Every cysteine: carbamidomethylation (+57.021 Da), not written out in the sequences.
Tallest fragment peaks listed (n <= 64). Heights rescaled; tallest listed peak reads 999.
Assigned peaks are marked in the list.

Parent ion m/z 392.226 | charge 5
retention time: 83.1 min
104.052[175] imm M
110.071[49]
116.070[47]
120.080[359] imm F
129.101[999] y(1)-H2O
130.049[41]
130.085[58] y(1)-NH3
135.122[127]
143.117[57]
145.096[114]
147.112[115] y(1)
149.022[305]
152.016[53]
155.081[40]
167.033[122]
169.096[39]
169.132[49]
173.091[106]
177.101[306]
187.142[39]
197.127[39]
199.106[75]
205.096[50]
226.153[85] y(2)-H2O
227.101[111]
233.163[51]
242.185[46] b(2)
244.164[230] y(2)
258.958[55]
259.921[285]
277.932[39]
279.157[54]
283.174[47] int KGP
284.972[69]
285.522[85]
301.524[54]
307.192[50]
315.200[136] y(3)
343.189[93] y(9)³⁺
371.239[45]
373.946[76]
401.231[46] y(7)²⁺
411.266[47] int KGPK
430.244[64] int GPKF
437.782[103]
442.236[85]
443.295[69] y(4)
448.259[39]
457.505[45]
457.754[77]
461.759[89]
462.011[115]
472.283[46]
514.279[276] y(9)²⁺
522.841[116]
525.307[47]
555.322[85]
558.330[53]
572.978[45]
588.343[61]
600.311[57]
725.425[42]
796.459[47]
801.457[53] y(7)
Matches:
- LKGPKFKMPEMNIKAPK	90%
Modifications: none
Theoretical neutral mass: 1956.1053 Da
Intensity explained: 43%
Bonds covered: 7 of 16
Protein's organism: Homo sapiens
Order not shown by the fragments: L1-K2, G3-M8, P9-E10, M11-I13

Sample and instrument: The biological source of the sample is Homo sapiens. Enzymatic digestion was performed using trypsin. Dissociation method: HCD.